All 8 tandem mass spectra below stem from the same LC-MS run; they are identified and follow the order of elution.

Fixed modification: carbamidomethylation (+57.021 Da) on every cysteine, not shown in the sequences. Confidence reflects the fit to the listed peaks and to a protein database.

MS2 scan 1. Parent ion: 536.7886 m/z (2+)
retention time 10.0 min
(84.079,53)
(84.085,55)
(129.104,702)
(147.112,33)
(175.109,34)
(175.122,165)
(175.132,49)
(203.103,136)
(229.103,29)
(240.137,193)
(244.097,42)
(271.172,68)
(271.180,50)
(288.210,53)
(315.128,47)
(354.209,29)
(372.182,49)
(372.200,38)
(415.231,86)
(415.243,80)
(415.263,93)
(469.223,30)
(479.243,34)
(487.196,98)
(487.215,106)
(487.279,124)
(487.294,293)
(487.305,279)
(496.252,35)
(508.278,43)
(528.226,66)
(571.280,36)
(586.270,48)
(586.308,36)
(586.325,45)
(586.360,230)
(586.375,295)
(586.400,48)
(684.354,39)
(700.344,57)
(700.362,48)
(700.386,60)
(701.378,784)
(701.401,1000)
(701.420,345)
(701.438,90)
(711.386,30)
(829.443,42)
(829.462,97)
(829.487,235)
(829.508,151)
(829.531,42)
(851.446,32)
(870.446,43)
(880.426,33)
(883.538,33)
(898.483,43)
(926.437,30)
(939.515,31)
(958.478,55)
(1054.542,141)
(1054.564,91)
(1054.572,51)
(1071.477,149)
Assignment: GGEKDVAQIR
Probability correct: 0.99
Modifications: none; Formula: C44H77N15O16; Calculated monoisotopic mass: 1071.5673 Da; Bond coverage: 6 of 9; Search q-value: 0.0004; Order taken from the database: G2-E3, A7-I9
Ions assigned:
- 175.122: y1
- 244.097: b3
- 271.180: y2-NH3
- 372.182: b4
- 415.243: y7²⁺
- 487.215: b5
- 487.294: y4
- 508.278: y9²⁺
- 586.360: y5
- 684.354: y6-NH3
- 701.401: y6
- 829.487: y7

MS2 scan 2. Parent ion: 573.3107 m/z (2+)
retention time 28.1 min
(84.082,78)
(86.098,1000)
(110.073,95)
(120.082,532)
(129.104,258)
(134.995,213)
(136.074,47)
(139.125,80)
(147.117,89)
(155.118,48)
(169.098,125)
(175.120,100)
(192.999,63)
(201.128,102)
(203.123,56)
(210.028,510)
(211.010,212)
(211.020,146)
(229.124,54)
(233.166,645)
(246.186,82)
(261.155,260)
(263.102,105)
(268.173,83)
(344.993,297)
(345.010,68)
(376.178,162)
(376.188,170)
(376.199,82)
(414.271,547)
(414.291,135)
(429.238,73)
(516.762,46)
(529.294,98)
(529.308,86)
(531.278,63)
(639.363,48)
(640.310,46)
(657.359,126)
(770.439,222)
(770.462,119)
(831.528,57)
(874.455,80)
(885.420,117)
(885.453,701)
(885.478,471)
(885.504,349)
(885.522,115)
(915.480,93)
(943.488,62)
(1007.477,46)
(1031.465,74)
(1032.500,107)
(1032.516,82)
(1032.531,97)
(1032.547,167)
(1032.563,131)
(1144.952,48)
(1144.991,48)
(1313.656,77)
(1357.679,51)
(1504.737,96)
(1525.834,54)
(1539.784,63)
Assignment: IFDLQDPAVK
Probability correct: 0.99
Modifications: none; Formula: C53H84N12O16; Calculated monoisotopic mass: 1144.6128 Da; Bond coverage: 7 of 9; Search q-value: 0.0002; Order taken from the database: P7-A8, V9-K10
Ions assigned:
- 84.082: imm(K-NH3)
- 86.098: imm(L/I)
- 120.082: imm(F)
- 169.098: internal PA
- 233.166: a2
- 246.186: y2
- 261.155: b2
- 263.102: internal FD
- 376.188: b3
- 414.271: y4
- 516.762: y9²⁺
- 529.294: y5
- 657.359: y6
- 770.439: y7
- 885.478: y8
- 1032.531: y9

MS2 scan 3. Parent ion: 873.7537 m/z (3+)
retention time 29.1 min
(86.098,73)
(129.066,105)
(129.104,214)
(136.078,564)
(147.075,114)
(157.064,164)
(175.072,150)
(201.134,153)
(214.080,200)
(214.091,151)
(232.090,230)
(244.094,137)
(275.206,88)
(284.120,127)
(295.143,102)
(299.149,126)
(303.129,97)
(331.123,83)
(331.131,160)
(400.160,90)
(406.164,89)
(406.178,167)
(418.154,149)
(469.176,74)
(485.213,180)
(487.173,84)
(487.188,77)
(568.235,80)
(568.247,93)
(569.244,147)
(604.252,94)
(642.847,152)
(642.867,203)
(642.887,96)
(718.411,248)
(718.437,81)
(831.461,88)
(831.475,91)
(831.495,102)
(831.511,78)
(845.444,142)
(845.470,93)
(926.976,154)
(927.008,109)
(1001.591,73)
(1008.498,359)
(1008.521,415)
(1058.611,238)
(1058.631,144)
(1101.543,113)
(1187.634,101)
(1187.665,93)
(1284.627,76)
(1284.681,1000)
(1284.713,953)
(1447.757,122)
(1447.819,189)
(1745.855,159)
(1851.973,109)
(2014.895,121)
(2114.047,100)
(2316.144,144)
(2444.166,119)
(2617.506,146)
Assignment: SSGADSVYYGGQYPEGGLLSDQIKK
Probability correct: 0.99
Modifications: none; Formula: C115H175N29O41; Calculated monoisotopic mass: 2618.2500 Da; Bond coverage: 15 of 24; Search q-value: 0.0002; Order taken from the database: S6-V7, G10-Q12, G17-L18, S20-I23
Ions assigned:
- 86.098: imm(L/I)
- 129.066: internal GA
- 136.078: imm(Y)
- 147.075: a2
- 175.072: b2
- 214.080: b3-H2O
- 232.090: b3
- 244.094: internal DQ
- 275.206: y2
- 303.129: b4
- 331.123: internal SDQ
- 418.154: b5
- 487.173: b6-H2O
- 604.252: b7
- 642.867: y12²⁺
- 718.411: y6
- 831.495: y7
- 845.444: y16²⁺
- 926.976: y17²⁺
- 1001.591: y9
- 1008.498: y18²⁺
- 1058.611: y10
- 1101.543: y20²⁺
- 1187.665: y11
- 1284.713: y12
- 1447.757: y13

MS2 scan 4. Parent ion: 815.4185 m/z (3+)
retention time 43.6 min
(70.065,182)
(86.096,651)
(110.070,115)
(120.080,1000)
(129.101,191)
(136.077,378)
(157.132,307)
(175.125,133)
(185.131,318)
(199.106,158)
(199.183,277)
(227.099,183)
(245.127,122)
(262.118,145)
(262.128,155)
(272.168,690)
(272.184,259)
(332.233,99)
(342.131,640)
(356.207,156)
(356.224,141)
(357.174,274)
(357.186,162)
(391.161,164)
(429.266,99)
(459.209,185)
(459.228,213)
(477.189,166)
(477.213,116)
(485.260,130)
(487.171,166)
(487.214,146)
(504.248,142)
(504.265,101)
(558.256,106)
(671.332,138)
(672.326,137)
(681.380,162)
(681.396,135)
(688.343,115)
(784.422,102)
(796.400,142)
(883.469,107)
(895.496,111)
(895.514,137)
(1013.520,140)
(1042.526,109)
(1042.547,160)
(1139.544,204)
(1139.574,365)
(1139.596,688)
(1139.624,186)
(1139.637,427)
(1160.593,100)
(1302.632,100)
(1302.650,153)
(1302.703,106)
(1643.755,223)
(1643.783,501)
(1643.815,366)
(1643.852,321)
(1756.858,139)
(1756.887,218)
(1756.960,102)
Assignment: ALFNELLPEDYPFVDYSVGKK
Probability correct: 0.90
Modifications: none; Formula: C116H170N24O34; Calculated monoisotopic mass: 2443.2311 Da; Bond coverage: 9 of 20; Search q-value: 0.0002; Order taken from the database: A1-L2, F3-L6, P8-D10, V14-D15, Y16-V18, G19-K21
Ions assigned:
- 70.065: imm(P)
- 86.096: imm(L/I)
- 120.080: imm(F)
- 136.077: imm(Y)
- 157.132: a2
- 185.131: b2
- 332.233: y3
- 342.131: internal PED
- 391.161: internal FNE
- 459.228: internal PFVD
- 504.248: internal LFNE
- 558.256: b5-NH3
- 671.332: b6-NH3
- 681.396: y6
- 784.422: b7-NH3
- 895.496: y8
- 1042.547: y9
- 1139.596: y10
- 1302.650: y11
- 1643.783: y14
- 1756.887: y15

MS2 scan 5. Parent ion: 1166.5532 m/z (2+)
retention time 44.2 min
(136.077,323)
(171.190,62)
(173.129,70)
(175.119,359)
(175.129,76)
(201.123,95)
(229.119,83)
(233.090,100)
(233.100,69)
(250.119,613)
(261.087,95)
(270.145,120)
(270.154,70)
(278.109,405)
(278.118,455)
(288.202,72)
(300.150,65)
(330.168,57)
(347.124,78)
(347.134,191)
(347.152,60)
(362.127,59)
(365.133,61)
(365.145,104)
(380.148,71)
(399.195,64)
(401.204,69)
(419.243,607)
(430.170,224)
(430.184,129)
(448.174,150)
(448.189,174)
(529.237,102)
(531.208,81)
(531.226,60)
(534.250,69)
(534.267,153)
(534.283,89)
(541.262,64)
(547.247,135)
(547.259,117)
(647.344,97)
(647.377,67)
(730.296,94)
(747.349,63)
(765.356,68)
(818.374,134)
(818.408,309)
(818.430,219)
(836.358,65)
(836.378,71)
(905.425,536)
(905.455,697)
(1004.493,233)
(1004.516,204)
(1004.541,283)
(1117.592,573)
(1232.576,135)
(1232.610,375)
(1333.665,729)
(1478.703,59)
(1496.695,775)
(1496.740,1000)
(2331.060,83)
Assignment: NYSTVEAAYTDLVSGNLDMIR
Probability correct: 0.99
Modifications: none; Formula: C100H158N26O36S; Calculated monoisotopic mass: 2331.1053 Da; Bond coverage: 15 of 20; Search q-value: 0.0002; Order taken from the database: N1-Y2, T4-A7, G15-N16
Ions assigned:
- 136.077: imm(Y)
- 173.129: internal TV-CO
- 175.119: y1
- 201.123: internal TV
- 229.119: internal VE
- 250.119: a2
- 261.087: b2-NH3
- 278.118: b2
- 288.202: y2
- 330.168: internal TVE
- 347.134: b3-H2O
- 365.145: b3
- 401.204: internal TVEA
- 419.243: y3
- 448.189: b4-H2O
- 534.267: y4
- 547.247: b5-H2O
- 647.344: y5
- 765.356: b7
- 818.374: b8-H2O
- 818.408: y7
- 836.378: b8
- 905.455: y8
- 1004.516: y9
- 1117.592: y10
- 1232.610: y11
- 1333.665: y12
- 1478.703: y13-H2O
- 1496.695: b14-H2O
- 1496.740: y13

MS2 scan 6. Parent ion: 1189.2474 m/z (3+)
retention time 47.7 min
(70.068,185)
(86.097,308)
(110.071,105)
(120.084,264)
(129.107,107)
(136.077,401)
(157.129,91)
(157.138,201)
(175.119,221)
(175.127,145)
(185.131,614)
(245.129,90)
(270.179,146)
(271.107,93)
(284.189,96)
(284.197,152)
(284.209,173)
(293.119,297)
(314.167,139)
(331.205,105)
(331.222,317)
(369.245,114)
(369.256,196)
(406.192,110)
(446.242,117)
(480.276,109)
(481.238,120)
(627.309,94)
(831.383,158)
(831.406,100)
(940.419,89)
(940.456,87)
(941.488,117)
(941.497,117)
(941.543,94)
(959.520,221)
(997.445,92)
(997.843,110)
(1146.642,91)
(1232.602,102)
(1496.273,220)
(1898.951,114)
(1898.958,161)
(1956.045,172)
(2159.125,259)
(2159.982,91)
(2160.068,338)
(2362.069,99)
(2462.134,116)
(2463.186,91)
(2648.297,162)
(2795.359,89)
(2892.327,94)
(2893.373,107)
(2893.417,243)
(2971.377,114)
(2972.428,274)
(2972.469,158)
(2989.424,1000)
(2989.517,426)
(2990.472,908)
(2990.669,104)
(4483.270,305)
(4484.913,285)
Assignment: LAVYEPPFSVTSDGFGPPAGFGGQIDSLLAEDRR
Probability correct: 0.90
Modifications: none; Formula: C161H241N41O51; Calculated monoisotopic mass: 3564.7525 Da; Bond coverage: 11 of 33; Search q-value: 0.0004; Order taken from the database: L1-A2, Y4-E5, P7-V10, T11-D13, G14-G16, P17-D26, S27-E31
Ions assigned:
- 70.068: imm(P)
- 86.097: imm(L/I)
- 136.077: imm(Y)
- 175.119: y1
- 185.131: b2
- 284.197: b3
- 331.222: y2
- 446.242: y3
- 480.276: y8²⁺
- 941.488: y18-NH3²⁺
- 959.520: y8
- 1898.958: y18
- 2160.068: y21
- 2362.069: b24-NH3
- 2463.186: y24
- 2893.417: y28
- 2972.469: y29-H2O
- 2990.472: y29

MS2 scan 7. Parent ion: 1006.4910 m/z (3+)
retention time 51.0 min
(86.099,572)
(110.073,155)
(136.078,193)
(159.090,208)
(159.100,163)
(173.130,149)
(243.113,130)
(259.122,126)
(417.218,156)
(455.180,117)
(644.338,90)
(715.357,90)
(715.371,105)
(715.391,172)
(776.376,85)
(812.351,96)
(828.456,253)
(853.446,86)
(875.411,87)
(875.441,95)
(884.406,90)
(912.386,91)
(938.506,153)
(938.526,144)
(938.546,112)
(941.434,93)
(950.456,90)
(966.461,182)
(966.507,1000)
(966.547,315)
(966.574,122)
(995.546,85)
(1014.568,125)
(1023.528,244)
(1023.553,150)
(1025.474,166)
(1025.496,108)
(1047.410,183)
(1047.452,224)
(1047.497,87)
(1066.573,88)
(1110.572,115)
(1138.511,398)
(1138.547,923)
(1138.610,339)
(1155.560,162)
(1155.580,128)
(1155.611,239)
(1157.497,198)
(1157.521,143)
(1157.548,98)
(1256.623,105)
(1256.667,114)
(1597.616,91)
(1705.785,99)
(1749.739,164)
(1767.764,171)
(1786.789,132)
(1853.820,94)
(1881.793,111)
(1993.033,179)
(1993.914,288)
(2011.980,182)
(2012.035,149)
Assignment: VGLHDYQQTDWAAYLNQWLAQVGGQR
Probability correct: 0.90
Modifications: none; Formula: C136H197N39O40; Calculated monoisotopic mass: 3016.4580 Da; Bond coverage: 8 of 25; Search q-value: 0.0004; Order taken from the database: V1-Q8, T9-D10, W11-L15, N16-Q17, Q21-V22, G23-R26
Ions assigned:
- 86.099: imm(L/I)
- 110.073: imm(H)
- 136.078: imm(Y)
- 159.090: imm(W)
- 417.218: y4
- 644.338: y6
- 715.391: y7
- 828.456: y8
- 941.434: b8
- 1014.568: y9
- 1025.474: b9-NH3
- 1157.521: b10
- 1256.667: y11

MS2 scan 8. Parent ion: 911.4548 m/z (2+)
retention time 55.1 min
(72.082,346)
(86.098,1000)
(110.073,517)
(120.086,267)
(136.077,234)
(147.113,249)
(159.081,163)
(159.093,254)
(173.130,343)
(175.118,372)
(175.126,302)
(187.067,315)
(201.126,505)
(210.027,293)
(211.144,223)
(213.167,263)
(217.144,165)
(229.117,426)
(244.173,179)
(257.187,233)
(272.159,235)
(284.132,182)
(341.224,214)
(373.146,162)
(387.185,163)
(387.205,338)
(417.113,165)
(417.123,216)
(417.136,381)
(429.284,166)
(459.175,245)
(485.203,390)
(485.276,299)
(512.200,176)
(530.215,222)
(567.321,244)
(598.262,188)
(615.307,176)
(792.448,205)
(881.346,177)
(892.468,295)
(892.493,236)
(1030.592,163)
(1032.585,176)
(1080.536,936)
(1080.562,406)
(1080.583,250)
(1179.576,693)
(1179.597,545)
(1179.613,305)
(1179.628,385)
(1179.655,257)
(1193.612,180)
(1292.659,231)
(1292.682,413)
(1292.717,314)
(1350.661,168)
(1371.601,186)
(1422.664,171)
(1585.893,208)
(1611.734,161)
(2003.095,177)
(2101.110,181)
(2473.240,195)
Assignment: DADDLLVGMVYEAIAAR
Probability correct: 0.90
Modifications: none; Formula: C79H128N20O27S; Calculated monoisotopic mass: 1820.8978 Da; Bond coverage: 6 of 16; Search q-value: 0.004; Order taken from the database: D1-D4, G8-M9, V10-A16
Ions assigned:
- 72.082: imm(V)
- 86.098: imm(L/I)
- 136.077: imm(Y)
- 175.118: y1
- 387.205: internal VGMV
- 417.123: b4
- 512.200: b5-H2O
- 530.215: b5
- 892.493: y8
- 1080.562: y10
- 1179.613: y11
- 1292.717: y12

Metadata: The biological source of the sample is Streptomyces globisporus. Mycelium sonicated in ammonium bicarbonate, TCA/acetone precipitation, DTT reduction, iodoacetamide alkylation, trypsin/LysC digestion; microflow C18 LC (90 min gradient) on a TripleTOF 5600, positive ESI, data-dependent acquisition. The proteins underwent trypsin digestion. Instrument of acquisition: TripleTOF 5600.